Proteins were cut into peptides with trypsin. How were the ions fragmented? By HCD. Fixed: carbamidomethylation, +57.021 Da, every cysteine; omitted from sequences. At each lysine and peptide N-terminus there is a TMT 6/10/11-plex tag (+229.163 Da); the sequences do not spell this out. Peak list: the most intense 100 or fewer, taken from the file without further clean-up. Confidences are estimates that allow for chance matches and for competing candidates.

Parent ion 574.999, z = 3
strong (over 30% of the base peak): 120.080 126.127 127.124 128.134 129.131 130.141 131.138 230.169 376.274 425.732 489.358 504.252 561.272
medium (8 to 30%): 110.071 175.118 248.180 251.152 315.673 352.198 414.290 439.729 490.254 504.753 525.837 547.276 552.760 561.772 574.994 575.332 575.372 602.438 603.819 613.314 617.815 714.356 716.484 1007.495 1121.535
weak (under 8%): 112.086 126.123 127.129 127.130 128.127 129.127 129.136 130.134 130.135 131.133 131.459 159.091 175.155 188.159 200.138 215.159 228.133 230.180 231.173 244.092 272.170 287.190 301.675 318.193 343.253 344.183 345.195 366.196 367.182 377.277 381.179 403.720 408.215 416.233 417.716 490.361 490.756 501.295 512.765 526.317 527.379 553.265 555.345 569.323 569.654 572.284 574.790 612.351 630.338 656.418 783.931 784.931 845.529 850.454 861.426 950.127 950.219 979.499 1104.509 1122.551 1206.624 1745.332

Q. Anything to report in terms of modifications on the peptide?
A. No reportable modification.

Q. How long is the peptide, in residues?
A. A total of 10 residues.

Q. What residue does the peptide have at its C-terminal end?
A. K, that is, lysine.

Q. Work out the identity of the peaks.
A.
376.274	y1+
489.358	y2+
602.438	y3+
716.484	y4+
845.529	y5+
501.295	b2+
251.152	b2++
630.338	b3+
315.673	b3++
366.196	b4++
439.729	b5++
1007.495	b6+
504.252	b6++
1121.535	b7+
561.272	b7++
617.815	b8++
613.314	b3-NH3+
714.356	b4-NH3+
861.426	b5-NH3+
1104.509	b7-NH3+
552.760	b7-NH3++
979.499	a6+
569.323	prec-NH3+++
574.994	prec+++
200.138	int NI-CO
228.133	int NI
244.092	int EN
112.086	imm. R-NH3
120.080	imm. F
230.169	whole tag
126.123	reporter ion
126.127	reporter ion
127.124	reporter ion
127.129	reporter ion
127.130	reporter ion
128.127	reporter ion
128.134	reporter ion
129.127	reporter ion
129.131	reporter ion
129.136	reporter ion
130.134	reporter ion
130.135	reporter ion
130.141	reporter ion
131.133	reporter ion
131.138	reporter ion
231.173	whole tag M+1
377.277	y1+ M+1
490.361	y2+ M+1
504.753	b6++ M+1
553.265	b7-NH3++ M+1
561.772	b7++ M+1
569.654	prec-NH3+++ M+1
575.332	prec+++ M+1

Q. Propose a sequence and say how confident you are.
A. RDETFENIIK, confident